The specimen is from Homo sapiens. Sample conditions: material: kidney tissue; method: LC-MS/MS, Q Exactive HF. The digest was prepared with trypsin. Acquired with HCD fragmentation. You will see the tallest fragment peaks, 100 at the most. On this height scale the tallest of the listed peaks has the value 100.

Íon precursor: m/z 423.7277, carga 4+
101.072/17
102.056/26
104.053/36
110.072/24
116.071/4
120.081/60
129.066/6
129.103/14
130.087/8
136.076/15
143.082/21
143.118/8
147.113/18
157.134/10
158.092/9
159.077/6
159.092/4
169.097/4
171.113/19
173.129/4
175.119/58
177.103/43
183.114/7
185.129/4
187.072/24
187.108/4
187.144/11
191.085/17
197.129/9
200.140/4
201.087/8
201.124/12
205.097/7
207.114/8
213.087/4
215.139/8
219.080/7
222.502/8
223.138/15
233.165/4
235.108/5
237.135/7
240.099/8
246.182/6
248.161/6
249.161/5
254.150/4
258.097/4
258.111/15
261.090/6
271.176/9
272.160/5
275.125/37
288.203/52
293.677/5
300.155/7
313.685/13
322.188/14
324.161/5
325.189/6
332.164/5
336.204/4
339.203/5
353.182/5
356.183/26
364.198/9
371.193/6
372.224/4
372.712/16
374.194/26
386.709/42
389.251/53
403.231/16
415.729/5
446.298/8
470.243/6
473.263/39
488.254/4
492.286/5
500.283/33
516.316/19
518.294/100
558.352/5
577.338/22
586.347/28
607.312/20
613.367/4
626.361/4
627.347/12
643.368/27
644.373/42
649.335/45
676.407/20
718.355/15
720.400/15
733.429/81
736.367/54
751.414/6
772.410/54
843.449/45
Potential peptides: {"HHVVLGEALSMETLR": "99%"}
Modified residues: none | Molecular formula: C73H122N22O22S | Theoretical neutral mass: 1690.8825 Da | Mass error: -0.5 ppm | Share of listed intensity explained: 63% | From protein: Stabilin-1 (STAB1, Q9NY15) | Location: 1189-1203
Fragment ions: 518.294 -> y4, 175.119 -> y1, 736.367 -> y6, 772.410 -> b7, 389.251 -> y3, 288.203 -> y2, 843.449 -> b8, 649.335 -> y5, 386.709 -> b7++, 473.263 -> b4, 275.125 -> b2, 104.053 -> immonium M, 500.283 -> y4-H2O, 586.347 -> b5, 643.368 -> b6, 356.183 -> b3-H2O, 102.056 -> immonium E, 374.194 -> b3, 187.072 -> internal GE, 110.072 -> immonium H, 171.113 -> internal LG, 191.085 -> internal SM-CO, 258.111 -> internal GEA, 718.355 -> y6-H2O, 322.188 -> b6++, 201.124 -> internal LS, 187.144 -> internal TL-CO, 157.134 -> internal AL-CO, 158.092 -> y1-NH3, 197.129 -> internal TL-H2O, 271.176 -> y2-NH3, 240.099 -> internal GEA-H2O, 201.087 -> internal EA, 143.118 -> internal LG-CO, 215.139 -> internal TL, 300.155 -> internal LGE, 237.135 -> b4++, 219.080 -> internal SM, 183.114 -> internal LS-H2O, 371.193 -> internal LGEA, 261.090 -> internal ME, 159.077 -> internal GE-CO, 272.160 -> internal ALS, 293.677 -> b5++, 558.352 -> a5, 332.164 -> internal LSM, 336.204 -> internal HVV, 185.129 -> internal AL, 173.129 -> internal LS-CO, 254.150 -> internal ALS-H2O, 372.224 -> y3-NH3